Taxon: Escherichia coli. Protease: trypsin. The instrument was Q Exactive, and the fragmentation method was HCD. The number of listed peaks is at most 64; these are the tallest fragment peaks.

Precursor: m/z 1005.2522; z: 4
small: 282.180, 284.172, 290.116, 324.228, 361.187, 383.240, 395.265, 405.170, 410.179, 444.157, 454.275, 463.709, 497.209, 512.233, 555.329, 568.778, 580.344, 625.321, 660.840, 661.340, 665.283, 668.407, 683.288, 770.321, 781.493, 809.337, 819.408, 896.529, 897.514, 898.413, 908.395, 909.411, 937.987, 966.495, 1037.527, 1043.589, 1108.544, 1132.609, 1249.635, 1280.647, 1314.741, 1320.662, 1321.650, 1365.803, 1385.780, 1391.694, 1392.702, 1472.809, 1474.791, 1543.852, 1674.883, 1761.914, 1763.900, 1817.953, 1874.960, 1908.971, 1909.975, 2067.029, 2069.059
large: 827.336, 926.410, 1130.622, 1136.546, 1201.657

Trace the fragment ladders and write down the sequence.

Precursor m/z 1005.2522, charge 4+, neutral mass 4016.980 Da.

The y ladder begins at 19.018 (water plus a proton) and is read from the C-terminus:
y2 284.172: +265.154 = a gap (could be H + K, in either order)
y3 383.240: +99.068 = V
y4 454.275: +71.035 = A
y5 555.329: +101.054 = T
y6 668.407: +113.078 = L/I
y7 781.493: +113.086 = L/I
y8 896.529: +115.036 = D
y9 1043.589: +147.060 = F
y10 1130.622: +87.033 = S
y11 1201.657: +71.035 = A
y12 1314.741: +113.084 = L/I
y13 1385.780: +71.039 = A
y14 1472.809: +87.029 = S
y15 1543.852: +71.043 = A
y16 1674.883: +131.031 = M
y17 1761.914: +87.031 = S
y18 1908.971: +147.057 = F
MH+ minus the last y ion: 2109.02 = a stretch of undetermined residues

Start at 1.007 (a proton) and follow the b series from the N-terminus:
b? 410.179: +409.172 = a stretch of undetermined residues
b? 497.209: +87.030 = S
b? 683.288: +186.079 = W
b? 770.321: +87.033 = S
b? 827.336: +57.015 = G
b? 926.410: +99.074 = V
b? 1136.546: +210.136 = a gap (could be L/I + P, in either order)
b? 1249.635: +113.089 = L/I
b? 1320.662: +71.027 = A
b? 1391.694: +71.032 = A

Across the two ladders, b 1391.694 to the complement of y 1908.971: 718.33 = a stretch of undetermined residues

That gives [409.172]SWSGV[210.136]LAA[718.33]FSMASALASFDLLTAV[265.154]; these steps do not settle the rest. L stands for leucine or isoleucine, which have the same mass.

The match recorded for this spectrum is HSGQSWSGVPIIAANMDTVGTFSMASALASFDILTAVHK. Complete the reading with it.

- HSGQ: calculated 409.171, observed 409.172
- PI: calculated 210.137, observed 210.136
- NMDTVGT: calculated 718.296, observed 718.33
- HK: calculated 265.154, observed 265.154
Its calculated mass is 4016.976 Da, and the precursor gives 4016.980.

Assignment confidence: 99%
Identified fragments: 284.172 y2+ | 290.116 internal-SMA | 324.228 internal-PII | 383.240 y3+ | 395.265 internal-PIIA | 405.170 b8-H2O++ | 410.179 b4+ | 454.275 y4+ | 463.709 b9++ | 497.209 b5+ | 512.233 b10++ | 555.329 y5+ | 568.778 b11++ | 580.344 internal-PIIAAN | 625.321 b12++ | 660.840 b13++ | 661.340 b13++ 13C | 665.283 b6-H2O+ | 668.407 y6+ | 683.288 b6+ | 770.321 b7+ | 781.493 y7+ | 809.337 b8-H2O+ | 827.336 b8+ | 896.529 y8+ | 898.413 a9+ | 908.395 b9-H2O+ | 926.410 b9+ | 1043.589 y9+ | 1130.622 y10+ | 1136.546 b11+ | 1201.657 y11+ | 1249.635 b12+ | 1314.741 y12+ | 1320.662 b13+ | 1385.780 y13+ | 1391.694 b14+ | 1392.702 b14+ 13C | 1472.809 y14+ | 1543.852 y15+ | 1674.883 y16+ | 1761.914 y17+ | 1908.971 y18+ | 1909.975 y18+ 13C